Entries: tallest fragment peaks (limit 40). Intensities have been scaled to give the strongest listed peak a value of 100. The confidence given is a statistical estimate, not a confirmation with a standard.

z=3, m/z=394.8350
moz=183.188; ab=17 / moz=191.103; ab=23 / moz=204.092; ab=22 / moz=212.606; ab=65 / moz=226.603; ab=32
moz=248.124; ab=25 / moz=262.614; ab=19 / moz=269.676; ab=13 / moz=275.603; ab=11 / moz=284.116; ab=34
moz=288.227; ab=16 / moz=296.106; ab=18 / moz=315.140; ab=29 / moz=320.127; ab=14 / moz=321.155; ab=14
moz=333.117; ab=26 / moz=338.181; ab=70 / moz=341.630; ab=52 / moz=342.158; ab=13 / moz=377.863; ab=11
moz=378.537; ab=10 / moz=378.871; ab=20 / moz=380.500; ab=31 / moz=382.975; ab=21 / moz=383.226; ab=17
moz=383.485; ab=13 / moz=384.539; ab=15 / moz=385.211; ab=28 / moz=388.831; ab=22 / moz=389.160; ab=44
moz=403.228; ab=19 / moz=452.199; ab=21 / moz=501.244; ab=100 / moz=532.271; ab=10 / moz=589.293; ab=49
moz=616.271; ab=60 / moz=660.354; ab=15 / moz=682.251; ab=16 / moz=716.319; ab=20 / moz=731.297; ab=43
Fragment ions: 338.18 is y2 +YR; 501.24 is y3 +Y; 616.27 is y4 +D; 731.30 is y5 +D; 342.16 is y7(3+) +RH; 315.14 is b2 +[Carbamyl]-DR; 452.20 is b3 +H; 226.60 is b3(2+); 284.12 is b4(2+) +D; 682.25 is b5 +D; 341.63 is b5(2+); 321.16 is y2-NH3; 275.60 is b4-NH3(2+); 333.12 is b5-NH3(2+); 388.83 is precursor-H2O(3+); 389.16 is precursor-NH3(3+)
Putative peptide: [Carbamyl]-DRHDDYYR
Est. probability: 99%
Modified residues: carbamylation on the N-terminus; Share of listed intensity explained: 54%; Backbone bonds with an ion: 6 of 7; Taxon: Homo sapiens; Neutral mass: 1181.483 Da; Order taken from the database: Y7-R8

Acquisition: The sample is from Homo sapiens. Sample details: strain: BT-474; material: cultured breast cancer cells; extract: full proteome, hydrophilic strong anion exchange fractionation; fraction: 20. Protease used: trypsin. Fragmentation technique: HCD.